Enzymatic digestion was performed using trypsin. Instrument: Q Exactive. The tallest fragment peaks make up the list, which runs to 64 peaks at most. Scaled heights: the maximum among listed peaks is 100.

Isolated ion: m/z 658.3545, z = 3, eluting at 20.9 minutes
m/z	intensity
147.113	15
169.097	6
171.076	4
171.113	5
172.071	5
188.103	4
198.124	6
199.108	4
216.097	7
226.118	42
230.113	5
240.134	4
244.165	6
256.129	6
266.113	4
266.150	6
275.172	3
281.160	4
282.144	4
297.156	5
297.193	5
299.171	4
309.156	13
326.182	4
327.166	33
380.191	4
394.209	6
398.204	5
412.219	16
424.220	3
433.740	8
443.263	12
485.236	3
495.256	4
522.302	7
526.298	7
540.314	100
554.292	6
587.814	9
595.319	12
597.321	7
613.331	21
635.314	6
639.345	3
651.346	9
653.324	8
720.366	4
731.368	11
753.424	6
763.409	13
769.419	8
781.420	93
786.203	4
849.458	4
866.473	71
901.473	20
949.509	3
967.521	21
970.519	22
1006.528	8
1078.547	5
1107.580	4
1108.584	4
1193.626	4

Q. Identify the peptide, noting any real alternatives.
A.
1. KPASAASPAPQTPTQPPAQK, probability 0.99

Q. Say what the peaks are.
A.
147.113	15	y1+
169.097	6	internal PA
171.076	4	?
171.113	5	internal TP-CO
172.071	5	?
188.103	4	?
198.124	6	internal PQ-CO
199.108	4	internal TP
216.097	7	?
226.118	42	internal PQ
230.113	5	internal QT
240.134	4	?
244.165	6	?
256.129	6	internal PAS
266.113	4	?
266.150	6	internal PAP
275.172	3	y2+
281.160	4	?
282.144	4	?
297.156	5	internal APQ
297.193	5	b3+
299.171	4	?
309.156	13	internal PQT-H2O
326.182	4	?
327.166	33	internal PQT
380.191	4	?
394.209	6	internal PAPQ
398.204	5	internal APQT
412.219	16	?
424.220	3	internal PQTP
433.740	8	y8++
443.263	12	y4+
485.236	3	internal PASAAS
495.256	4	b11-NH3++
522.302	7	?
526.298	7	b6+
540.314	100	y5+
554.292	6	b12++
587.814	9	y11-H2O++
595.319	12	b7-H2O+
597.321	7	?
613.331	21	b7+
635.314	6	?
639.345	3	?
651.346	9	y6-NH3+
653.324	8	internal PQTPTQ
720.366	4	?
731.368	11	?
753.424	6	a9+
763.409	13	b9-H2O+
769.419	8	y7+
781.420	93	b9+
786.203	4	?
849.458	4	?
866.473	71	y8+
901.473	20	?
949.509	3	y9-H2O+
967.521	21	y9+
970.519	22	?
1006.528	8	b11+
1078.547	5	y10-NH3+
1107.580	4	b12+
1108.584	4	b12+ isotope
1193.626	4	?

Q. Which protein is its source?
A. Translation initiation factor eIF2B subunit delta (EIF2B4, A0A671V5J2), residues 67 to 86.

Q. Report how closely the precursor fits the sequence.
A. Against the calculated m/z of 658.3532, the error is +2.0 ppm.